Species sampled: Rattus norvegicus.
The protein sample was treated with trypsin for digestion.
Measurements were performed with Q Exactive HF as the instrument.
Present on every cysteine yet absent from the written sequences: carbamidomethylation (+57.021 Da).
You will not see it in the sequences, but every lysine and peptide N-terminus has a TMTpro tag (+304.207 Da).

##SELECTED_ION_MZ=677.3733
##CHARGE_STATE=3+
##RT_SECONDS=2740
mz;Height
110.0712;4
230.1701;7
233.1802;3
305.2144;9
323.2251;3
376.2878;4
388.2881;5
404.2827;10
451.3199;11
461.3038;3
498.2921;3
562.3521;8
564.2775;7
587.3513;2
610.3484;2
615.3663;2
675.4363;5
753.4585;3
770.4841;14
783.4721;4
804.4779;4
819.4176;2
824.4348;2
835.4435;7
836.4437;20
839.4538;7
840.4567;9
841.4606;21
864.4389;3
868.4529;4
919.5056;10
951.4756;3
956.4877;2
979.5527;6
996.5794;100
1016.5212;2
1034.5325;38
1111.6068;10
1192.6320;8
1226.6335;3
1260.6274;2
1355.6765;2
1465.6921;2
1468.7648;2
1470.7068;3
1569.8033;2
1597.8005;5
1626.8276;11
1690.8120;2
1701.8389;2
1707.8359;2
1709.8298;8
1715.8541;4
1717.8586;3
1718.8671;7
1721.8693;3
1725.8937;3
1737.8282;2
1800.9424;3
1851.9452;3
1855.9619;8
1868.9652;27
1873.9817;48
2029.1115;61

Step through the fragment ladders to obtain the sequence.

The precursor's neutral mass is 2029.098 Da, given m/z 677.3733 and charge 3+.

y ions read from the C-terminal end; the starting point is water plus a proton (19.018):
y1 451.3199: +432.3021 = K(+304.21)
y3 770.4841: +319.1642 = a gap, perhaps R + Y
y5 996.5794: +226.0953 = a gap, perhaps E + P
y6 1111.6068: +115.0274 = D
y7 1226.6335: +115.0267 = D
y8 1355.6765: +129.0430 = E
y9 1468.7648: +113.0883 = L/I
y10 1569.8033: +101.0385 = T
y11 1626.8276: +57.0243 = G
Subtracting the last y ion from MH+: 403.28 = V with the terminal +304.21

We read the b series from the N-terminus, starting from a proton (1.007):
b1 404.2827: +403.2754 = V with the terminal +304.21
b2 461.3038: +57.0211 = G
b3 562.3521: +101.0483 = T
b4 675.4363: +113.0842 = L/I
b5 804.4779: +129.0416 = E
b6 919.5056: +115.0277 = D
b7 1034.5325: +115.0269 = D
b9 1260.6274: +226.0949 = a gap, perhaps E + P
What is left from the last b ion to MH+ less water: 751.47 = an open gap

Partial sequence: VGTLEDD[226.0949 Da][319.1642 Da]K. Each L may be isoleucine.

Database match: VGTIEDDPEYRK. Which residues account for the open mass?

- PE: calculated 226.095, observed 226.0949
- YR: calculated 319.164, observed 319.1642
Calculated mass 2029.098 Da; observed 2029.098 Da.

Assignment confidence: confident
Annotation:
mz,ion
996.5794,y5
1034.5325,b7
770.4841,y3
451.3199,y1
1626.8276,y11
1111.6068,y6
919.5056,b6
404.2827,b1
305.2144,whole tag
562.3521,b3
979.5527,y5-17
675.4363,b4
376.2878,a1
804.4779,b5
1226.6335,y7
753.4585,y3-17
461.3038,b2
1355.6765,y8
1569.8033,y10
1260.6274,b9
1468.7648,y9
1016.5212,b7-18